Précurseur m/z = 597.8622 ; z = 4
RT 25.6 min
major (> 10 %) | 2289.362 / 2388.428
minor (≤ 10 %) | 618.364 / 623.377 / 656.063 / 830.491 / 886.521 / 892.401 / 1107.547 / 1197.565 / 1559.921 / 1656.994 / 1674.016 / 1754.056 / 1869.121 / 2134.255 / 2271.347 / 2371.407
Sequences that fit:
1) PARVPPPPPIARAVVPSKRQRV - about even
Assigned peaks: p 2388.428, y15-17 1656.994, y14-17 1559.921, y15 1674.016, b21 2271.347, y17^3 623.377, y16-17 1754.056, b6 618.364

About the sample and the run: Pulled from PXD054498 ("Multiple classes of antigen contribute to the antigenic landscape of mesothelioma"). Source organism: Homo sapiens. The spectra come from peptides that were not subjected to protease digestion. Run on Bruker Daltonics timsTOF series.